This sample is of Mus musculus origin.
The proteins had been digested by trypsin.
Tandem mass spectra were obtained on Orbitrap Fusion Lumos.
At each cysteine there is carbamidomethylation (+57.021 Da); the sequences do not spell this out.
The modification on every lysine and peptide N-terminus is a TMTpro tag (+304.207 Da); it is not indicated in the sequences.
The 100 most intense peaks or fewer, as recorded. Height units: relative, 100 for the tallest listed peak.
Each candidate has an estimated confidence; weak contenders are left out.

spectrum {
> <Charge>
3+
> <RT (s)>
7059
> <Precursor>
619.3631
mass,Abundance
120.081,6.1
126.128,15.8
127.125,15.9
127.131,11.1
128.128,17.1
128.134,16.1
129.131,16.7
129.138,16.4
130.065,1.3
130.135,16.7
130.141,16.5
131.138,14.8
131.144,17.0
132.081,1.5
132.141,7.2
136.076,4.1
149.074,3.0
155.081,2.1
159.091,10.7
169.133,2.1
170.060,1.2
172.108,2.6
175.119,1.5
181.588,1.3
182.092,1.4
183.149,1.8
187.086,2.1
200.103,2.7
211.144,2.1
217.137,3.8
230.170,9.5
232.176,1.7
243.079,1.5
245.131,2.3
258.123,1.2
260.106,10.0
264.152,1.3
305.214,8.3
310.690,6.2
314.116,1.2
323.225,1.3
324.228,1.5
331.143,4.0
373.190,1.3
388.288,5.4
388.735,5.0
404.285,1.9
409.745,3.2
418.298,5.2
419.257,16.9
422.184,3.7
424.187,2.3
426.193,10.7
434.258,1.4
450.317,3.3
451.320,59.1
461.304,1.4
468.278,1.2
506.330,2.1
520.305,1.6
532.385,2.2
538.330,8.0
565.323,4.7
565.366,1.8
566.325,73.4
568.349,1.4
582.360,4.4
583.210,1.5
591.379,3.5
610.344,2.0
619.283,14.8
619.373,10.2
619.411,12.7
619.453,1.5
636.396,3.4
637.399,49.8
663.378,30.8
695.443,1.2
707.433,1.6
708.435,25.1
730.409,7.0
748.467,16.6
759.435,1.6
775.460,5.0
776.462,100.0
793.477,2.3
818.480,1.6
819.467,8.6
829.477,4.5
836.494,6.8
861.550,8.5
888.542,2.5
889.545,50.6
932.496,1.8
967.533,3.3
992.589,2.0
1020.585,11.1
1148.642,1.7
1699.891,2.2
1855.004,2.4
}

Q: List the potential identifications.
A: NFPLLMQAWK
P(correct): 99%

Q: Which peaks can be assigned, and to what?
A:
451.320 → y1
637.399 → y2
708.435 → y3
836.494 → y4
967.533 → y5
419.257 → b1
566.325 → b2
663.378 → b3
776.462 → b4
889.545 → b5
1020.585 → b6
1148.642 → b7
310.690 → y2-NH3++
818.480 → y4-H2O
819.467 → y4-NH3
759.435 → b4-NH3
538.330 → a2
748.467 → a4
861.550 → a5
992.589 → a6
172.108 → int. QA-CO
183.149 → int. PL-CO
200.103 → int. QA
211.144 → int. PL
217.137 → int. LM-CO
245.131 → int. LM
258.123 → int. AW
260.106 → int. MQ
324.228 → int. PLL
331.143 → int. MQA
373.190 → int. LMQ
120.081 → immonium F
159.091 → immonium W
305.214 → whole tag
126.128 → tag reporter
127.125 → tag reporter
127.131 → tag reporter
128.128 → tag reporter
128.134 → tag reporter
129.131 → tag reporter
129.138 → tag reporter
130.135 → tag reporter
130.141 → tag reporter
131.138 → tag reporter
131.144 → tag reporter
132.141 → tag reporter

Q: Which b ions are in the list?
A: b1, b2, b3, b4, b5, b6 and b7.

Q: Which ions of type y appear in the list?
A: y1, y2, y3, y4 and y5.